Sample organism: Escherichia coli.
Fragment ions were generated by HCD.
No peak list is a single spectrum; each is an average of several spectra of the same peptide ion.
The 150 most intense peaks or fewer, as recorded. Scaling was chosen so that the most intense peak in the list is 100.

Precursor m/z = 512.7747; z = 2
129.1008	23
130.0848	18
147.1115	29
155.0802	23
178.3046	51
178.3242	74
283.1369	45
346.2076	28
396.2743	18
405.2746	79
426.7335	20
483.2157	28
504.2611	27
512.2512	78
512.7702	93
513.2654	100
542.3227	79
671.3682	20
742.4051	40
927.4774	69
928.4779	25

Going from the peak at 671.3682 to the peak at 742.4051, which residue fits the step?
The gap amounts to 71.0369; the matching residue is alanine (A) at residue mass 71.0371.

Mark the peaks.
- y1, 147.1115
- y3, 346.2076
- y5, 542.3227
- y6, 671.3682
- y7, 742.4051
- y9, 927.4774
- b2, 155.0802
- b3, 283.1369
- b5, 483.2157
- y1-H2O, 129.1008
- y1-NH3, 130.0848
- y8-H2O++, 426.7335
- p-NH3++, 504.2611
- p++, 512.7702
- p++ 13C, 513.2654
- y9 13C, 928.4779

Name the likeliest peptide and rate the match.
PGQAEPVAQK (99%)

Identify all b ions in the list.
b2, b3 and b5.

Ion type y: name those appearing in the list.
y1, y3, y5, y6, y7 and y9.

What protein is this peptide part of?
HTH-type transcriptional repressor AllR (allR, P0ACN4), residues 10 to 19.